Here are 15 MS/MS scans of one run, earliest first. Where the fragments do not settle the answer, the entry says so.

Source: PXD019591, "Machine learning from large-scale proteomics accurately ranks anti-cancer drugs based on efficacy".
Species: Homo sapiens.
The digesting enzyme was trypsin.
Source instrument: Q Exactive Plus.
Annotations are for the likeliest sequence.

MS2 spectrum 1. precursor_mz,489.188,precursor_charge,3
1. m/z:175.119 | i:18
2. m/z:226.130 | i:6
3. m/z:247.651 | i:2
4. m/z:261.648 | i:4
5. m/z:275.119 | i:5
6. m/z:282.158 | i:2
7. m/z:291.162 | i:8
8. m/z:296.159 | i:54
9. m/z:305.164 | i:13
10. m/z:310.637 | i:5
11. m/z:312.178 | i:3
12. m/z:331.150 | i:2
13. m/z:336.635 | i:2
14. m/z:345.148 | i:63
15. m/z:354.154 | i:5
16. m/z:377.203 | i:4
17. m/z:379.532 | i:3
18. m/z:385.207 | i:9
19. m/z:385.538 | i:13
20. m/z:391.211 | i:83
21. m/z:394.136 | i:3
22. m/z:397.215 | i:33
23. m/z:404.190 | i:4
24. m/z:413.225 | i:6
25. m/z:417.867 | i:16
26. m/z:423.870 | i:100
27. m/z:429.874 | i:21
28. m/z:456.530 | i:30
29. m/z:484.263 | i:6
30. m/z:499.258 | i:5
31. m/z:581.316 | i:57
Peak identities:
* 175.119 = y1
* 312.178 = y2
* 413.225 = y3
* 484.263 = y4
* 581.316 = y5
* 291.162 = y5^2
* 282.158 = y5-H2O^2
* 226.130 = b2-H3PO4
* 275.119 = b4-H3PO4^2
* 310.637 = b5-H3PO4^2
* 394.136 = b6-H3PO4^2
* 456.530 = precursor-H3PO4^3
Peptide: S[+79.9663]RS[+79.9663]RAS[+79.9663]PATHR - probable
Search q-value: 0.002
Protein's organism: Homo sapiens
Order taken from the database: S1-S6

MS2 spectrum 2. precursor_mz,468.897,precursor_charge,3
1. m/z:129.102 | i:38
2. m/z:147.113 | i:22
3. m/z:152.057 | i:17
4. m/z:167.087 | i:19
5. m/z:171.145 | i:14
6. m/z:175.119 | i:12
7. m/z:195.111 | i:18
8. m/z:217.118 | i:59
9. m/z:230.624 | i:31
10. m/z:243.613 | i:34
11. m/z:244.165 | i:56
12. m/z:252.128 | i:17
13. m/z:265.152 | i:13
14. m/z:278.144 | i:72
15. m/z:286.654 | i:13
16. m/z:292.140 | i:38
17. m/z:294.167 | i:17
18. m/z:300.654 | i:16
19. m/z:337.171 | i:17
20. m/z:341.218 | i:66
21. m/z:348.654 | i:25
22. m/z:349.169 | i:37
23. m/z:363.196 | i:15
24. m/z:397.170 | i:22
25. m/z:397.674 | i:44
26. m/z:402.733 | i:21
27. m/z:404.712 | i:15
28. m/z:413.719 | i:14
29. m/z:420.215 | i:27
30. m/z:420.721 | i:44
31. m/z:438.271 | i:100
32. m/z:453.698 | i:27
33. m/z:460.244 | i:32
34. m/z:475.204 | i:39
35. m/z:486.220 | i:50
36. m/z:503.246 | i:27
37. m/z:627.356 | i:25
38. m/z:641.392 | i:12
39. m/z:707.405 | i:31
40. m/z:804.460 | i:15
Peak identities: no ion series assigned
Peptide: not identified

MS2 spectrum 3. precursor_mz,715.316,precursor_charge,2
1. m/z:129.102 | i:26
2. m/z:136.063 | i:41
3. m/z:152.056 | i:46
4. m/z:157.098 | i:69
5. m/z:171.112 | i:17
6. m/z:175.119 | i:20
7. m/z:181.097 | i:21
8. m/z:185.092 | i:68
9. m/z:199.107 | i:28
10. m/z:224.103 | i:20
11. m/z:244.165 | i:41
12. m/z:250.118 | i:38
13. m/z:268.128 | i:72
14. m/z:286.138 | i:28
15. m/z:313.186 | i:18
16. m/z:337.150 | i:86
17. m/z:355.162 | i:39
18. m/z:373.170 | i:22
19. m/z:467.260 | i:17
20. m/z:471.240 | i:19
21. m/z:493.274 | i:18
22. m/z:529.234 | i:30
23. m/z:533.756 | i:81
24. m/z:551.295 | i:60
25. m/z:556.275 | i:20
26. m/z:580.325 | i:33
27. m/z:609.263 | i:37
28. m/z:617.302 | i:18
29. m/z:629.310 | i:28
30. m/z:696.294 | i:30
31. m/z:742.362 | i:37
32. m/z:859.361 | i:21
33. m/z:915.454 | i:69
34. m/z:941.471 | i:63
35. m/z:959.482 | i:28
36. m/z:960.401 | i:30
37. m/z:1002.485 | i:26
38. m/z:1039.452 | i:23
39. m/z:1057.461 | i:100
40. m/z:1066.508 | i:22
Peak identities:
* 244.165 = y2
* 609.263 = y5
* 696.294 = y6
* 859.361 = y7
* 960.401 = y8
* 1057.461 = y9
* 529.234 = y9^2
* 185.092 = b2
* 286.138 = b3
* 373.170 = b4
* 129.102 = y1-H2O
* 313.186 = y3-H3PO4
* 959.482 = y9-H3PO4
* 1039.452 = y9-H2O
* 268.128 = b3-H2O
* 355.162 = b4-H2O
* 157.098 = a2
* 171.112 = int. PT-CO
* 181.097 = int. PT-H2O
* 199.107 = int. PT
Peptide: SPTSPTYSPTS[+79.9663]PK - confident
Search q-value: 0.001
Protein's organism: Homo sapiens
Order taken from the database: S1-P2, P9-S11, P12-K13

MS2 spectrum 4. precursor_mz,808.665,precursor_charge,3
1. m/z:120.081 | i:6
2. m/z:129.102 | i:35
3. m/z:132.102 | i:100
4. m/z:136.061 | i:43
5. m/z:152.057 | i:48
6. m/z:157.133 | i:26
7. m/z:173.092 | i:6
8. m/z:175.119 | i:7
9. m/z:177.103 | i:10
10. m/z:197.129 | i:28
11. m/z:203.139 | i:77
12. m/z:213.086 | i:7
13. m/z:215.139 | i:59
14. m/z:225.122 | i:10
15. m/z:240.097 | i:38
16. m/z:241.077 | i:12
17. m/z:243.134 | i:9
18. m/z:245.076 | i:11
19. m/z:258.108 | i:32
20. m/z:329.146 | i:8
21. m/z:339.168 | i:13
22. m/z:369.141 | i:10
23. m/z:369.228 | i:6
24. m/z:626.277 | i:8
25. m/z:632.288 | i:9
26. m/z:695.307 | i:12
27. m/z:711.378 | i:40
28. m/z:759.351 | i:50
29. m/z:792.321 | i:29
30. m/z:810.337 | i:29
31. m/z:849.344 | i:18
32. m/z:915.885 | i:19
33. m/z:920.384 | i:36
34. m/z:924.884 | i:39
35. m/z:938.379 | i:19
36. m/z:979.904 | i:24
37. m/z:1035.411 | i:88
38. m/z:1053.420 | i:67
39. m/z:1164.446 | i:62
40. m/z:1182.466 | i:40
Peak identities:
* 132.102 = y1
* 203.139 = y2
* 243.134 = b2
* 695.307 = b6
* 810.337 = b7
* 1053.420 = b10
* 1182.466 = b11
* 225.122 = b2-H2O
* 339.168 = b3-H2O
* 792.321 = b7-H2O
* 849.344 = b8-H2O
* 920.384 = b9-H2O
* 1035.411 = b10-H2O
* 1164.446 = b11-H2O
* 215.139 = a2
* 240.097 = int. EQ-H2O
* 245.076 = int. DE
* 258.108 = int. EQ
* 329.146 = int. QEA
Peptide: ELNSNHDGADETS[+79.9663]EKEQQEAI - probable or ELNSNHDGADET[+79.9663]SEKEQQEAI - unlikely
These differ only in where the modification sits.
Protein's organism: Homo sapiens
Order taken from the database: E1-L2, N3-H6, G8-D10, T12-E19

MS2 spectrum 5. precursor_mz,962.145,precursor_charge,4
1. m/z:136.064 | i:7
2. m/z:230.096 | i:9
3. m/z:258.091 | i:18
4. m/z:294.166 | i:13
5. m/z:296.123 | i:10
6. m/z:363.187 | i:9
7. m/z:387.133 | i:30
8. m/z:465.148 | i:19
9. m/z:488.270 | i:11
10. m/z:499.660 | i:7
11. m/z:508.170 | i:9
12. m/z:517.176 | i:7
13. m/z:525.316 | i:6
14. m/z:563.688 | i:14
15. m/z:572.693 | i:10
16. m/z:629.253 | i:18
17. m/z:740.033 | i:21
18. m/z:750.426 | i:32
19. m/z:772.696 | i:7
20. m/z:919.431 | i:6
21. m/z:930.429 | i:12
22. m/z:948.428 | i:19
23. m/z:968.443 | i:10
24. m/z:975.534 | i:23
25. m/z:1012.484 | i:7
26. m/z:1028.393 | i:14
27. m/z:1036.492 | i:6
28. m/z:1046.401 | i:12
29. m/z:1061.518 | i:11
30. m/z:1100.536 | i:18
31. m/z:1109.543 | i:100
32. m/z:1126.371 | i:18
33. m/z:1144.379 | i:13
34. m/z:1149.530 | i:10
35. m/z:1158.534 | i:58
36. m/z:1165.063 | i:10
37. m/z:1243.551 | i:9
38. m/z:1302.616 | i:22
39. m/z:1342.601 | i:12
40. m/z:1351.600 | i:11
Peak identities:
* 525.316 = y4
* 750.426 = y6
* 975.534 = y8
* 488.270 = y8^2
* 968.443 = y17^2
* 1158.534 = y21^2
* 772.696 = y21^3
* 1351.600 = y24^2
* 294.166 = b2
* 465.148 = b7^2
* 1144.379 = b9
* 572.693 = b9^2
* 919.431 = y17-H3PO4^2
* 1012.484 = y19-H3PO4^2
* 1109.543 = y21-H3PO4^2
* 1149.530 = y21-H2O^2
* 1302.616 = y24-H3PO4^2
* 1342.601 = y24-H2O^2
* 363.187 = b3-H3PO4
* 629.253 = b5-H3PO4
* 499.660 = b8-H2O^2
* 1046.401 = b9-H3PO4
* 1126.371 = b9-H2O
* 563.688 = b9-H2O^2
* 230.096 = int. PC[+57.0215]-CO
* 258.091 = int. PC[+57.0215]
* 387.133 = int. PC[+57.0215]E
Peptide: RHS[+79.9663]S[+79.9663]VSDSQPC[+57.0215]EPPSVGTEYSQGAS[+79.9663]PQPQHQLK - possible or RHS[+79.9663]S[+79.9663]VSDSQPC[+57.0215]EPPSVGTEYS[+79.9663]QGASPQPQHQLK - unlikely or RHS[+79.9663]SVS[+79.9663]DSQPC[+57.0215]EPPSVGTEYSQGAS[+79.9663]PQPQHQLK - unlikely
These differ only in where the modification sits.

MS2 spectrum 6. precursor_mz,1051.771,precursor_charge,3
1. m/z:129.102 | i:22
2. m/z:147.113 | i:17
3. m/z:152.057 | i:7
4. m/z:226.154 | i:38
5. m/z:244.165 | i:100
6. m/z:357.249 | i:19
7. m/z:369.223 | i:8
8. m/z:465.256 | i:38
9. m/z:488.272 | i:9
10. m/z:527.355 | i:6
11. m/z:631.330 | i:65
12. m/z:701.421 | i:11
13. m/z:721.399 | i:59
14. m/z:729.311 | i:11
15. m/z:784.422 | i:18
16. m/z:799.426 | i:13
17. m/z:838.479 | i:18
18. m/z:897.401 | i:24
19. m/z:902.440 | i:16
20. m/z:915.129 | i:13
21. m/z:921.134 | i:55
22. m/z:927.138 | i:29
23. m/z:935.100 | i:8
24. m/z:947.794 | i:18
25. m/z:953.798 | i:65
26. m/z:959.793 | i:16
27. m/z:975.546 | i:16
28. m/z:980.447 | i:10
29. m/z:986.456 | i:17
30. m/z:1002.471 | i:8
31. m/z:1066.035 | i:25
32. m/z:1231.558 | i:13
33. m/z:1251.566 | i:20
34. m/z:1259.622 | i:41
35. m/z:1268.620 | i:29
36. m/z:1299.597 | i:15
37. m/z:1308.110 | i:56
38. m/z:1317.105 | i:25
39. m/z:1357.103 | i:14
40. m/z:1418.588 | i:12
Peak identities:
* 147.113 = y1
* 244.165 = y2
* 357.249 = y3
* 527.355 = y5
* 701.421 = y7
* 838.479 = y8
* 975.546 = y9
* 488.272 = y9^2
* 721.399 = y13^2
* 465.256 = b5
* 729.311 = b7
* 897.401 = b9
* 129.102 = y1-H2O
* 226.154 = y2-H2O
* 784.422 = y15-H3PO4^2
* 631.330 = b7-H3PO4
* 799.426 = b9-H3PO4
Peptide: GPGPRPS[+79.9663]PAS[+79.9663]S[+79.9663]QEGS[+79.9663]PQLQHHSSGILPK - probable
Protein's organism: Homo sapiens
Order taken from the database: G1-R5, P6-S7, P8-A9, S10-S15, P16-Q19, G24-I25

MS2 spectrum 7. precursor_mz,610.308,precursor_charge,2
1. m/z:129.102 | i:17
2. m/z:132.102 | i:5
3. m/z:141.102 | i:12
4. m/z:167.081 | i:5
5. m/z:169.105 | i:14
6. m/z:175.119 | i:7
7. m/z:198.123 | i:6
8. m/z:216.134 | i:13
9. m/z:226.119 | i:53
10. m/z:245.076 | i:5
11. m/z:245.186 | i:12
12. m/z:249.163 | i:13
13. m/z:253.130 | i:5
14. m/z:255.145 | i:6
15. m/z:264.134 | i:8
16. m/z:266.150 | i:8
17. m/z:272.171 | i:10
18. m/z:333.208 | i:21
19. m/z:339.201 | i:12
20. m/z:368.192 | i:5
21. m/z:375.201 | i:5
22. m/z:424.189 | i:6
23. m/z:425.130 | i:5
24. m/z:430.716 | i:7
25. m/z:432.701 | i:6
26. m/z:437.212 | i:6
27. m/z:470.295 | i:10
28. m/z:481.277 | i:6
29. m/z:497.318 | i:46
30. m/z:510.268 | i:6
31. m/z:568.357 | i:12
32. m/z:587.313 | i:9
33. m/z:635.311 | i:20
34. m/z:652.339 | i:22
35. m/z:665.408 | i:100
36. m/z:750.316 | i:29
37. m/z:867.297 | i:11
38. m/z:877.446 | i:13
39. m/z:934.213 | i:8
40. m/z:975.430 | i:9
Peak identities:
* 132.102 = y1
* 245.186 = y2
* 470.295 = y4
* 216.134 = b2
* 750.316 = b7
* 424.189 = b8^2
* 975.430 = b9
* 198.123 = b2-H2O
* 481.277 = b5-H3PO4
* 652.339 = b7-H3PO4
* 375.201 = b8-H3PO4^2
* 877.446 = b9-H3PO4
* 339.201 = int. PQL
* 368.192 = int. PVGN
Peptide: SKS[+79.9663]PVGNPQLI - probable or S[+79.9663]KSPVGNPQLI - unlikely
These differ only in where the modification sits.
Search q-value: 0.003
Protein's organism: Homo sapiens
Order taken from the database: S1-K2, S3-N7

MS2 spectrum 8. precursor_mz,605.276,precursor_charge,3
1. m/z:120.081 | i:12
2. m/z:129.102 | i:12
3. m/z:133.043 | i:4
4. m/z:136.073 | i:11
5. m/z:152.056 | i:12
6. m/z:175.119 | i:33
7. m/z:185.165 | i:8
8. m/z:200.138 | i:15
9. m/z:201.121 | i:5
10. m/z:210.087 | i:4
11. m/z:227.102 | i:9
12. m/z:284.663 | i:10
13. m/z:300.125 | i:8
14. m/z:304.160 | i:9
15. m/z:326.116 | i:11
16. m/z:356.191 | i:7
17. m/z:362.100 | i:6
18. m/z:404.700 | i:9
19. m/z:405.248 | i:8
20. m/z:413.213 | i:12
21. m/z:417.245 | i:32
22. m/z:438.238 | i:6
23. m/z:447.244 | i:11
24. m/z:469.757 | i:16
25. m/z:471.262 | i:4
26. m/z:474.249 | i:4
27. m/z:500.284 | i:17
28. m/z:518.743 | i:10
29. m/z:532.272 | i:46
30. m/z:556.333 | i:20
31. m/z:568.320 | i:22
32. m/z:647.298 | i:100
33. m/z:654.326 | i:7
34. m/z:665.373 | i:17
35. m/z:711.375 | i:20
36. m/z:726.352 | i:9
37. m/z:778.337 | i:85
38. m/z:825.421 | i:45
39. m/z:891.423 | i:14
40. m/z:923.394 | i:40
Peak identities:
* 175.119 = y1
* 304.160 = y2
* 417.245 = y3
* 532.272 = y4
* 647.298 = y5
* 778.337 = y6
* 891.423 = y7
* 923.394 = b8
* 518.743 = b9^2
* 711.375 = b7-H3PO4
* 356.191 = b7-H3PO4^2
* 825.421 = b8-H3PO4
* 413.213 = b8-H3PO4^2
* 469.757 = b9-H3PO4^2
* 185.165 = a2
* 362.100 = int. MDD
Peptide: VLRGS[+79.9663]TDNLMDDIER - likely or VLRGST[+79.9663]DNLMDDIER - unlikely
These differ only in where the modification sits.
Protein's organism: Homo sapiens

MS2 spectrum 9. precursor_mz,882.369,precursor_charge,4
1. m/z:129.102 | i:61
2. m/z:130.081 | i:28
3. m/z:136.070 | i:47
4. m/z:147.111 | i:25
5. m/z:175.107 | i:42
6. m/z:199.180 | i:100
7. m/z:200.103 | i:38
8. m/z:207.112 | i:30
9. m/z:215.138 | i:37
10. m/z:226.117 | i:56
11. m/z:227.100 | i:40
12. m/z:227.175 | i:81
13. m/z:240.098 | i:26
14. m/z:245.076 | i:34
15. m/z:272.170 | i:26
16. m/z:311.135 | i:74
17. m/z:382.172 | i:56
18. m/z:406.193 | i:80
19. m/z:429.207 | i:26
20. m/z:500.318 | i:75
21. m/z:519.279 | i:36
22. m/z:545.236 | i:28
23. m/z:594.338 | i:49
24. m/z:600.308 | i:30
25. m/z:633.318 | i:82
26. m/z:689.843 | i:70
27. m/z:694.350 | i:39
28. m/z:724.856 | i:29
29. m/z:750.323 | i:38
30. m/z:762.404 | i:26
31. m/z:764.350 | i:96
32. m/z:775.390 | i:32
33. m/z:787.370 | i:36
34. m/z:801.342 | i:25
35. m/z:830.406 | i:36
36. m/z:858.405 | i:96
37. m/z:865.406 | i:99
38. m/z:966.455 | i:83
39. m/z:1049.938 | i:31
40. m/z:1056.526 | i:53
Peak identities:
* 147.111 = y1
* 406.193 = y4
* 519.279 = y5
* 633.318 = y6
* 865.406 = y8
* 966.455 = y9
* 1049.938 = y20^2
* 227.175 = b2
* 775.390 = b7
* 129.102 = y1-H2O
* 199.180 = a2
Peptide: LLAQYADVT[+79.9663]DEEDEADEKDDSGATTMNIGSDK - likely or LLAQYADVTDEEDEADEKDDS[+79.9663]GATTMNIGSDK - unlikely
These differ only in where the modification sits.
Protein's organism: Homo sapiens

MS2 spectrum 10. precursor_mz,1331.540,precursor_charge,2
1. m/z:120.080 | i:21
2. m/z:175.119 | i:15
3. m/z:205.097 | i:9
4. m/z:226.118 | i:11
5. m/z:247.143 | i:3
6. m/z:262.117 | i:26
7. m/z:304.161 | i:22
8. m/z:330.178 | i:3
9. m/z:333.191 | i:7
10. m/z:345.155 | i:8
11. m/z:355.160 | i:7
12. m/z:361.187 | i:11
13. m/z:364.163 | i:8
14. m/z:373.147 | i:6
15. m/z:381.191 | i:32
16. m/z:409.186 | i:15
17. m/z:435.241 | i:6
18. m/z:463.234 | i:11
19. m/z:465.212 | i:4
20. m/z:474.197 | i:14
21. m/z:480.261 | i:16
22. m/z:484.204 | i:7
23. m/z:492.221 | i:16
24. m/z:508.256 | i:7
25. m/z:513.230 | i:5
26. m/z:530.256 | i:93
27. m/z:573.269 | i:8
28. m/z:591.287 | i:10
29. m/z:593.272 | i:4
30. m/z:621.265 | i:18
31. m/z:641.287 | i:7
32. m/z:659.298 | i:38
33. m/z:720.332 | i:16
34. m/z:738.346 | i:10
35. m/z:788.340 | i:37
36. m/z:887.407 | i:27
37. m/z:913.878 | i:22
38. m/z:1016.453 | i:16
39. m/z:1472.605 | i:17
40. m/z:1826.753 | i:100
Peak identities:
* 175.119 = y1
* 304.161 = y2
* 530.256 = y4
* 659.298 = y5
* 788.340 = y6
* 887.407 = y7
* 1016.453 = y8
* 205.097 = b2
* 262.117 = b3
* 409.186 = b4
* 508.256 = b5
* 738.346 = b7
* 513.230 = y4-NH3
* 641.287 = y5-H2O
* 1472.605 = y12-H3PO4
* 1826.753 = y15-H3PO4
* 913.878 = y15-H3PO4^2
* 591.287 = b6-H2O
* 720.332 = b7-H2O
* 381.191 = a4
* 480.261 = a5
* 226.118 = int. PQ
* 247.143 = int. FV
* 355.160 = int. EPQ
* 361.187 = int. GGFV
* 484.204 = int. EPQE
* 120.080 = immonium F
Peptide: FGGFVTEPQEES[+79.9663]EEEVEEPEER - confident
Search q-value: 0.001
Protein's organism: Homo sapiens
Order taken from the database: F1-G2, T6-E7, P8-E14, P19-E20

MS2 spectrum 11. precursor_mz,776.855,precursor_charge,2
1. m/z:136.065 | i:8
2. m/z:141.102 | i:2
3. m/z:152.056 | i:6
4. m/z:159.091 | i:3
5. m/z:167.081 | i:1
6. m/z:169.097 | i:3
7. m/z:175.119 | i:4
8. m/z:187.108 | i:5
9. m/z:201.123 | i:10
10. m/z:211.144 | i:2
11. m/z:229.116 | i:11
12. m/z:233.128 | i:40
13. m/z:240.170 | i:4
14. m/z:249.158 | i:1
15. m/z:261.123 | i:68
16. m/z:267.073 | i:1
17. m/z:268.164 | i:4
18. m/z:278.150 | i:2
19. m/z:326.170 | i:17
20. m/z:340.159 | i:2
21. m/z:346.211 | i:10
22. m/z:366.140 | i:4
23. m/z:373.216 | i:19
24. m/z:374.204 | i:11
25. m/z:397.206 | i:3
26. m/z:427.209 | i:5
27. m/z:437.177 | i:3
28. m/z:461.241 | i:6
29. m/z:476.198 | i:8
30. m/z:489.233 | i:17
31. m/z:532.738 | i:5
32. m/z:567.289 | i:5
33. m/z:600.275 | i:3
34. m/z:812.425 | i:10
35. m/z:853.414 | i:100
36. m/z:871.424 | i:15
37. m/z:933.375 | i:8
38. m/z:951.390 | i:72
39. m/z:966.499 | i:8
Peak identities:
* 175.119 = y1
* 373.216 = y3
* 951.390 = y8
* 476.198 = y8^2
* 532.738 = y9^2
* 229.116 = b2
* 326.170 = b3
* 489.233 = b4
* 853.414 = y8-H3PO4
* 933.375 = y8-H2O
* 427.209 = y8-H3PO4^2
* 966.499 = y9-H3PO4
* 201.123 = a2
* 461.241 = a4
* 141.102 = int. PA-CO
* 169.097 = int. PA
* 211.144 = int. LP
* 233.128 = int. PY-CO
* 261.123 = int. PY
* 374.204 = int. LPY
Peptide: DLPYIPAENS[+79.9663]PTR - confident
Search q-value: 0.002
Protein's organism: Homo sapiens
Order taken from the database: D1-L2, P6-S10, P11-T12

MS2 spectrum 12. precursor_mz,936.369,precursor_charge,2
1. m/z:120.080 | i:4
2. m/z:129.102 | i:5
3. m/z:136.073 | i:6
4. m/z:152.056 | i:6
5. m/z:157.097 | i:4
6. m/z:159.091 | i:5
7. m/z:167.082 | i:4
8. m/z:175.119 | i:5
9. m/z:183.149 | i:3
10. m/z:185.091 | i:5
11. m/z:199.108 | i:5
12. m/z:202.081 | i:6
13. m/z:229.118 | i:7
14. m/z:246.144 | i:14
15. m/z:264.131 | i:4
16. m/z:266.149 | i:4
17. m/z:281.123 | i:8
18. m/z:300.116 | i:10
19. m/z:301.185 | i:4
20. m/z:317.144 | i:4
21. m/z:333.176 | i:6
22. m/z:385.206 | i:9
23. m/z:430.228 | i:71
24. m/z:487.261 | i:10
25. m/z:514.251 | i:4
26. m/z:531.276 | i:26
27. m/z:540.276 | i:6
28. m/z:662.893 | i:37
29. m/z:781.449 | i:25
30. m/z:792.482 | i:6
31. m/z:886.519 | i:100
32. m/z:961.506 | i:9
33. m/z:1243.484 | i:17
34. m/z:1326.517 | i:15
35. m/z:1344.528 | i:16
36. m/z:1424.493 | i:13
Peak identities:
* 246.144 = y2
* 333.176 = y3
* 430.228 = y4
* 531.276 = y5
* 229.118 = y2-NH3
* 514.251 = y5-NH3
* 1243.484 = b12-H3PO4
* 1344.528 = b13-H3PO4
* 1424.493 = b13-H2O
* 159.091 = immonium W
Peptide: KDDS[+79.9663]DDDGGGWITPSNI - probable
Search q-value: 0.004
Protein's organism: Homo sapiens
Order taken from the database: K1-I12, N16-I17

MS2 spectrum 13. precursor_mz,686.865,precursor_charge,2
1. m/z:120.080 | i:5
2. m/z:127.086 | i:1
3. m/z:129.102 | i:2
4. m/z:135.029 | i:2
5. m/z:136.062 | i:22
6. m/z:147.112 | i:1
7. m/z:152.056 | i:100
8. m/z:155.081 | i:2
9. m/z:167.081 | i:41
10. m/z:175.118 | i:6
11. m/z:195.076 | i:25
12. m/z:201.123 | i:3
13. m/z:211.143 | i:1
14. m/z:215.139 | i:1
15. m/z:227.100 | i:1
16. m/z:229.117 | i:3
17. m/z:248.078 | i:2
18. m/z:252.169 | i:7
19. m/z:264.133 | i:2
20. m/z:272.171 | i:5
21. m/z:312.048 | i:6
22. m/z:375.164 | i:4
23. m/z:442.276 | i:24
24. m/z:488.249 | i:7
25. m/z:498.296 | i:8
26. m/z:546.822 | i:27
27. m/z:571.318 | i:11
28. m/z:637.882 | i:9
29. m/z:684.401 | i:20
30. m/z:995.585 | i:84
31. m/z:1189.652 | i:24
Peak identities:
* 175.118 = y1
* 442.276 = y4
* 571.318 = y5
* 684.401 = y6
* 995.585 = y9
* 498.296 = y9^2
* 546.822 = y10^2
* 127.086 = int. GP-CO
* 155.081 = int. GP
* 211.143 = int. PL
* 215.139 = int. TL
Peptide: LS[+79.9663]PPTLLEGPLR - confident
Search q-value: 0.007
Protein's organism: Homo sapiens
Order taken from the database: L1-S2, P4-L6, G9-L11

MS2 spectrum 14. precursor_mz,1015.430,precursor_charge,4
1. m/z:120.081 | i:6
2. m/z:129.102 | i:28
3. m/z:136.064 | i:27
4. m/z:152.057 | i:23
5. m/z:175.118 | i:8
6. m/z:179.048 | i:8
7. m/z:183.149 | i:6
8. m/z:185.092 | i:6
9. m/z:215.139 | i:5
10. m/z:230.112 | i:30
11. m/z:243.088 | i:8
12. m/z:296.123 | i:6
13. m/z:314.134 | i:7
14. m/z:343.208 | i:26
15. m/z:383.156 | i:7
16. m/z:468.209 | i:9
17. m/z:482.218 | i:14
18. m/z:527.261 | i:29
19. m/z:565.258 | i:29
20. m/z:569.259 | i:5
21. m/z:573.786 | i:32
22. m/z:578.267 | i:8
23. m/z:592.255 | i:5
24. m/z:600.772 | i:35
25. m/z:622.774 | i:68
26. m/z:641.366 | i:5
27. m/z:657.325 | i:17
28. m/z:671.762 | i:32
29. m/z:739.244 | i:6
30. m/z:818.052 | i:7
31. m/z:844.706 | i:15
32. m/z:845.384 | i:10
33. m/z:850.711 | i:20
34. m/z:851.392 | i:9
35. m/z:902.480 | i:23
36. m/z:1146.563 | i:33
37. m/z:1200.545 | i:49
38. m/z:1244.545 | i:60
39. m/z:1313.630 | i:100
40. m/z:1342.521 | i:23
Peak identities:
* 175.118 = y1
* 343.208 = y3
* 1342.521 = y12
* 671.762 = y12^2
* 565.258 = b9^2
* 1200.545 = b10
* 600.772 = b10^2
* 1313.630 = b11
* 657.325 = b11^2
* 1244.545 = y12-H3PO4
* 622.774 = y12-H3PO4^2
* 185.092 = int. PS
* 215.139 = int. LT
* 296.123 = int. PSE-H2O
* 314.134 = int. PSE
* 120.081 = immonium F
Peptide: KHNLFEDNMALPSES[+79.9663]VS[+79.9663]SLTDLKPPTGS[+79.9663]NQAS[+79.9663]PAR - unlikely or KHNLFEDNMALPSES[+79.9663]VSS[+79.9663]LTDLKPPTGS[+79.9663]NQAS[+79.9663]PAR - unlikely or KHNLFEDNMALPSESVS[+79.9663]S[+79.9663]LTDLKPPTGS[+79.9663]NQAS[+79.9663]PAR - unlikely or KHNLFEDNMALPS[+79.9663]ESVS[+79.9663]SLTDLKPPTGS[+79.9663]NQAS[+79.9663]PAR - unlikely
These differ only in where the modification sits.

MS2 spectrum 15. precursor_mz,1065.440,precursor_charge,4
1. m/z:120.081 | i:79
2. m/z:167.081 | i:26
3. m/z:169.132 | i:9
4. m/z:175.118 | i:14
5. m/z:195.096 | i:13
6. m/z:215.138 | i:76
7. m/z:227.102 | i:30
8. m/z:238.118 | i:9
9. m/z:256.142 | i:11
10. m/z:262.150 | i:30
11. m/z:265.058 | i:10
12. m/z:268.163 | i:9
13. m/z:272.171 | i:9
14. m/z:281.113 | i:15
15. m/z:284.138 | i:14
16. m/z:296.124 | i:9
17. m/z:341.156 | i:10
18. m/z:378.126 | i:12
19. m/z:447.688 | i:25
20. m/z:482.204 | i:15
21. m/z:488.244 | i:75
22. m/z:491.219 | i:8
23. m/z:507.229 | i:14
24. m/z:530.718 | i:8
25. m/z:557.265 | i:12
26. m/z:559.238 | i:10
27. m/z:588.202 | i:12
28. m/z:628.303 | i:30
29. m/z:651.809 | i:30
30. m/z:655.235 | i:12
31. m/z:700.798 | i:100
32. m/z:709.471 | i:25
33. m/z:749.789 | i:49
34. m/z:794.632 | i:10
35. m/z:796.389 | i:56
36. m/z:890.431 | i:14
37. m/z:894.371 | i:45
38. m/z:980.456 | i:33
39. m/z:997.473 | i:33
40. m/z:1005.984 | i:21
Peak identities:
* 175.118 = y1
* 262.150 = y2
* 488.244 = y4
* 894.371 = y8
* 447.688 = y8^2
* 749.789 = y13^2
* 997.473 = b9
* 557.265 = y5-H3PO4
* 628.303 = y6-H3PO4
* 796.389 = y8-H3PO4
* 482.204 = y9-H3PO4^2
* 559.238 = y11-H3PO4^2
* 700.798 = y13-H3PO4^2
* 215.138 = int. TL
* 227.102 = int. PE
* 256.142 = int. PW-CO
* 265.058 = int. S[+79.9663]P
* 268.163 = int. LGP
* 284.138 = int. PW
* 120.081 = immonium F
Peptide: QSHFPETLGPPSAS[+79.9663]SPESPVLAAS[+79.9663]PEPWGPS[+79.9663]PAAS[+79.9663]PESR - unlikely or QSHFPETLGPPSAS[+79.9663]S[+79.9663]PESPVLAASPEPWGPS[+79.9663]PAAS[+79.9663]PESR - unlikely or QSHFPETLGPPS[+79.9663]ASS[+79.9663]PESPVLAASPEPWGPS[+79.9663]PAAS[+79.9663]PESR - unlikely or QSHFPETLGPPSAS[+79.9663]SPES[+79.9663]PVLAASPEPWGPS[+79.9663]PAAS[+79.9663]PESR - unlikely
These differ only in where the modification sits.